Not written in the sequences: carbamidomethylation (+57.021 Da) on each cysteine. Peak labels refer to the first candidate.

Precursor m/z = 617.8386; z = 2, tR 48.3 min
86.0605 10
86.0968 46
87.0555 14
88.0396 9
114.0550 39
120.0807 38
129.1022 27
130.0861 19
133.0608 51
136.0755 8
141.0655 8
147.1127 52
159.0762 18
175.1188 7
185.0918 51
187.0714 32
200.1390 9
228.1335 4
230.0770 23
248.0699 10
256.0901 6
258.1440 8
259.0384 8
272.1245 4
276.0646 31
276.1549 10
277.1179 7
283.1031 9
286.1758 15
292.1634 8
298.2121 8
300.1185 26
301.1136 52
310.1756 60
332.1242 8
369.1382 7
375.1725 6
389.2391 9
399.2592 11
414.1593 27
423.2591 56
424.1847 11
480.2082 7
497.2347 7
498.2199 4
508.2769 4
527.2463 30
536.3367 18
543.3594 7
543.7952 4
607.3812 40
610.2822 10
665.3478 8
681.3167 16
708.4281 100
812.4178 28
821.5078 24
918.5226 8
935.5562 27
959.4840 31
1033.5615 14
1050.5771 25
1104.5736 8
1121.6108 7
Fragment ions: 147.1127: y(1) +K, 310.1756: y(2) +Y, 423.2591: y(3) +L, 536.3367: y(4) +I, 607.3812: y(5) +A, 708.4281: y(6) +T, 821.5078: y(7) +L, 935.5562: y(8) +N, 1050.5771: y(9) +D, 1121.6108: y(10) +A, 114.0550: b(1) +[+42.0106]-A, 185.0918: b(2) +A, 300.1185: b(3) +D, 414.1593: b(4) +N, 527.2463: b(5) +L, 812.4178: b(8) +TAI, 129.1022: y(1)-H2O, 130.0861: y(1)-NH3, 292.1634: y(2)-H2O, 918.5226: y(8)-NH3, 1033.5615: y(9)-NH3, 610.2822: b(6)-H2O, 681.3167: b(7)-H2O, 86.0605: a(1), 272.1245: a(3), 159.0762: AD-CO internal, 187.0714: AD internal, 200.1390: NL-CO internal, 228.1335: NL internal, 230.0770: DN internal, 286.1758: LTA internal, 298.2121: AIL internal, 301.1136: ADN internal, 399.2592: LTAI internal, 86.0968: imm. L/I, 87.0555: imm. N, 88.0396: imm. D, 136.0755: imm. Y
Leading candidate: [+42.0106]-AADNLTAILYK - 99%
Modified residues: acetylation on the N-terminus | Chemical formula: C56H91N13O18 | Monoisotopic mass: 1233.6605 Da | Intensity explained: 76% | Precursor neutral mass: 1233.663 Da | Residues whose order the peaks leave open: none

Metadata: The sample was sourced from Nezara viridula. Conditions of this sample: material: salivary glands; sex and stage: mature female; extract: soluble protein extract, trypsin digest. Enzymatic digestion was performed using trypsin. For these measurements the instrument was Q Exactive Plus.